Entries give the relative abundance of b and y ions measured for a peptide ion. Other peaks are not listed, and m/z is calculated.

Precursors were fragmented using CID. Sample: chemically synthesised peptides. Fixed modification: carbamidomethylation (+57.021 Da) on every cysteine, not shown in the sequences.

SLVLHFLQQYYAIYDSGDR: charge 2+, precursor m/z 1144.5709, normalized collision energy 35
(347.167,1) = y3
(413.276,1) = b4
(434.199,57) = y4
(533.806,5) = b9²⁺
(549.226,16) = y5
(550.335,35) = b5
(611.772,2) = y10²⁺
(697.403,43) = b6
(712.290,66) = y6
(739.831,2) = y12²⁺
(810.487,32) = b7
(825.374,32) = y7
(870.461,3) = b14²⁺
(896.411,52) = y8
(938.546,91) = b8
(1000.002,2) = b17²⁺
(1057.515,1) = b18²⁺
(1059.474,49) = y9
(1066.604,26) = b9
(1101.055,2) = y18²⁺
(1222.537,43) = y10
(1229.668,22) = b10
(1350.596,33) = y11
(1392.731,18) = b11
(1463.768,35) = b12
(1478.655,35) = y12
(1576.852,24) = b13
(1591.739,40) = y13
(1738.807,25) = y14
(1739.916,100) = b14
(1854.943,5) = b15
(1875.866,7) = y15

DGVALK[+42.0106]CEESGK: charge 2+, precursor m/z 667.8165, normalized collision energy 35
(204.134,5) = y2
(272.124,31) = b3
(291.166,26) = y3
(313.679,2) = b6²⁺
(343.161,27) = b4
(355.145,6) = y6²⁺
(420.209,15) = y4
(440.197,13) = y7²⁺
(456.245,33) = b5
(458.216,7) = b8²⁺
(496.740,16) = y8²⁺
(522.737,11) = b9²⁺
(532.258,66) = y9²⁺
(549.251,19) = y5
(566.253,3) = b10²⁺
(581.792,11) = y10²⁺
(594.764,7) = b11²⁺
(610.303,21) = y11²⁺
(626.351,55) = b6
(709.282,80) = y6
(786.381,9) = b7
(879.388,100) = y7
(915.424,11) = b8
(992.472,57) = y8
(1044.467,26) = b9
(1063.509,70) = y9
(1131.499,15) = b10
(1162.577,2) = y10
(1188.520,13) = b11

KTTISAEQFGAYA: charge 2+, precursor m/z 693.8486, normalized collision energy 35
(230.150,1) = b2
(253.118,28) = y2
(324.155,2) = y3
(331.198,1) = b3
(381.177,5) = y4
(444.282,17) = b4
(503.764,1) = b9²⁺
(528.245,15) = y5
(531.314,6) = b5
(532.275,4) = b10²⁺
(567.793,22) = b11²⁺
(602.351,16) = b6
(649.325,41) = b12²⁺
(656.304,12) = y6
(731.393,16) = b7
(785.346,10) = y7
(856.384,6) = y8
(859.452,21) = b8
(943.416,22) = y9
(1006.520,25) = b9
(1056.500,3) = y10
(1063.542,9) = b10
(1134.579,100) = b11
(1157.547,2) = y11

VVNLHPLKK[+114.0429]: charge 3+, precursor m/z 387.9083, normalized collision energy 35
(199.144,12) = b2
(300.197,5) = y4²⁺
(330.695,2) = b6²⁺
(368.727,18) = y5²⁺
(425.269,4) = y6²⁺
(482.290,100) = y7²⁺
(531.825,26) = y8²⁺
(563.330,1) = b5
(599.388,5) = y4

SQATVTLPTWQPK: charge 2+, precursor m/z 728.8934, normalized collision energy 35
(216.098,2) = b2
(244.166,5) = y2
(287.135,5) = b3
(372.224,4) = y3
(388.183,4) = b4
(487.251,10) = b5
(535.306,1) = y9²⁺
(558.303,3) = y4
(585.830,1) = y10²⁺
(588.299,8) = b6
(621.348,3) = y11²⁺
(659.351,3) = y5
(685.377,6) = y12²⁺
(701.383,42) = b7
(756.404,100) = y6
(869.488,26) = y7
(899.483,2) = b9
(970.536,75) = y8
(1069.604,15) = y9
(1085.563,4) = b10
(1170.652,10) = y10
(1213.621,10) = b11
(1241.689,10) = y11
(1310.674,1) = b12

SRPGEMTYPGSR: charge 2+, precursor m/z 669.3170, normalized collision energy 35
(244.140,25) = b2
(262.151,1) = y2
(319.172,2) = y3
(329.652,3) = b6²⁺
(341.193,9) = b3
(398.215,4) = b4
(416.225,32) = y4
(461.708,3) = b8²⁺
(499.224,11) = y9²⁺
(510.234,7) = b9²⁺
(527.257,25) = b5
(538.745,9) = b10²⁺
(547.750,46) = y10²⁺
(579.289,22) = y5
(582.261,11) = b11²⁺
(625.801,10) = y11²⁺
(658.298,5) = b6
(680.336,13) = y6
(759.345,10) = b7
(811.377,44) = y7
(922.409,57) = b8
(940.419,9) = y8
(997.441,16) = y9
(1019.461,1) = b9
(1076.483,17) = b10
(1094.494,100) = y10
(1163.515,14) = b11

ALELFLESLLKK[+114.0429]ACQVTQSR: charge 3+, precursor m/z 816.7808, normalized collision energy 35
(262.151,6) = y2
(314.171,19) = b3
(359.696,2) = y6²⁺
(390.210,11) = y3
(427.255,15) = b4
(439.711,8) = y7²⁺
(475.230,2) = y8²⁺
(491.257,38) = y4
(574.324,24) = b5
(590.326,33) = y5
(596.299,15) = y9²⁺
(629.376,7) = b11²⁺
(660.346,51) = y10²⁺
(687.408,29) = b6
(716.888,75) = y11²⁺
(718.384,56) = y6
(750.445,20) = b12²⁺
(773.430,16) = y12²⁺
(785.964,30) = b13²⁺
(816.946,2) = y13²⁺
(865.979,11) = b14²⁺
(878.415,64) = y7
(881.467,96) = y14²⁺
(903.482,12) = b8
(930.008,14) = b15²⁺
(938.009,100) = y15²⁺
(949.452,29) = y8
(979.543,21) = b16²⁺
(1011.544,57) = y16²⁺
(1016.566,16) = b9
(1068.086,24) = y17²⁺
(1094.096,14) = b18²⁺
(1129.650,23) = b10
(1132.607,66) = y18²⁺
(1137.612,4) = b19²⁺
(1189.149,1) = y19²⁺
(1191.590,11) = y9
(1257.745,6) = b11
(1432.769,5) = y11
(1499.883,3) = b12
(1570.920,1) = b13

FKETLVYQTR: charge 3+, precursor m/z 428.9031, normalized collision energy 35
(175.119,1) = y1
(203.110,2) = b3²⁺
(276.167,18) = y2
(284.148,63) = y4²⁺
(310.176,9) = b5²⁺
(333.682,41) = y5²⁺
(359.710,66) = b6²⁺
(390.224,2) = y6²⁺
(404.225,36) = y3
(405.213,7) = b3
(441.242,12) = b7²⁺
(505.271,12) = b8²⁺
(506.261,3) = b4
(555.795,1) = b9²⁺
(567.289,100) = y4
(569.317,3) = y9²⁺
(619.345,44) = b5
(666.357,13) = y5
(718.413,31) = b6
(881.477,2) = b7

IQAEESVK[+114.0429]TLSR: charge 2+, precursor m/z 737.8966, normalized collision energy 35
(242.150,26) = b2
(262.151,17) = y2
(313.187,8) = b3
(375.235,17) = y3
(409.248,4) = y6²⁺
(442.230,13) = b4
(452.764,3) = y7²⁺
(476.283,63) = y4
(500.259,2) = b8²⁺
(550.783,1) = b9²⁺
(571.272,14) = b5
(581.807,12) = y9²⁺
(607.325,17) = b10²⁺
(617.325,80) = y10²⁺
(650.841,11) = b11²⁺
(658.304,10) = b6
(681.355,89) = y11²⁺
(718.421,72) = y5
(757.373,10) = b7
(817.489,32) = y6
(904.521,58) = y7
(999.511,25) = b8
(1033.564,59) = y8
(1100.558,9) = b9
(1162.606,27) = y9
(1213.642,16) = b10
(1233.643,100) = y10
(1300.674,16) = b11

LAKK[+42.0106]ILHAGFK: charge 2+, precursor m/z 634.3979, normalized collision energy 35
(294.181,6) = y2
(298.710,6) = b5²⁺
(313.223,6) = b3
(351.203,19) = y3
(355.252,1) = b6²⁺
(393.237,1) = y7²⁺
(422.240,34) = y4
(423.782,6) = b7²⁺
(459.300,4) = b8²⁺
(478.290,8) = y8²⁺
(483.329,50) = b4
(487.811,12) = b9²⁺
(542.337,100) = y9²⁺
(559.299,45) = y5
(561.345,33) = b10²⁺
(577.856,49) = y10²⁺
(596.413,34) = b5
(672.383,55) = y6
(709.497,31) = b6
(785.467,67) = y7
(846.556,36) = b7
(917.593,25) = b8
(955.572,72) = y8
(974.615,10) = b9
(1083.667,10) = y9
(1121.683,23) = b10